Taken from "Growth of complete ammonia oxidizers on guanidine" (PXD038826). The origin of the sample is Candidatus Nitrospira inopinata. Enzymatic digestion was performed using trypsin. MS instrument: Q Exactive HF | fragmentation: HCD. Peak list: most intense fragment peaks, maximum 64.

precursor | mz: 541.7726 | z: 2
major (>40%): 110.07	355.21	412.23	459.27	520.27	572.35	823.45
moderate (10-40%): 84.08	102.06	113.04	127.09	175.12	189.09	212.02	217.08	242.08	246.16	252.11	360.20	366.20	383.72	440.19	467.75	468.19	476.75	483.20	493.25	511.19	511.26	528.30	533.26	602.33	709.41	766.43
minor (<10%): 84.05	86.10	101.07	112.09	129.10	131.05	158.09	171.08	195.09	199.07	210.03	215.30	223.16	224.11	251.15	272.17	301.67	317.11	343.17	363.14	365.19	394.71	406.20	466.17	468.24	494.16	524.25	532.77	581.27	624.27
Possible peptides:
1. [Carbamyl]-SEGGHLVNAR (confidence 0.90)
Theoretical neutral mass: 1081.5265 Da
Share of listed intensity explained: 68%
Bond coverage: 9 of 9
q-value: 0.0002
From protein: Succinate dehydrogenase/fumarate reductase, flavoprotein subunit or L-aspartate oxidase (sdhA or nadB, A0A0S4KN65)
Precursor neutral mass: 1081.531 Da
Order not fixed by the main ion series: none
Peak annotations:
84.05 → E-H2O immonium
86.10 → L/I immonium
102.06 → E immonium
110.07 → H immonium
112.09 → R-NH3 immonium
131.05 → b1
158.09 → y1-NH3
175.12 → y1
195.09 → int GH
223.16 → int HL-CO
242.08 → b2-H2O
246.16 → y2
251.15 → int HL
252.11 → int GGH
317.11 → b3
343.17 → y3-NH3
355.21 → y6(2+)
360.20 → y3
365.19 → int GGHL
383.72 → y7(2+)
412.23 → y8(2+)
459.27 → y4
467.75 → y9-H2O(2+)
468.24 → y9-NH3(2+)
476.75 → y9(2+)
483.20 → a5
511.19 → b5
532.77 → parent-H2O(2+)
533.26 → parent-NH3(2+)
572.35 → y5
624.27 → b6
709.41 → y6
766.43 → y7
823.45 → y8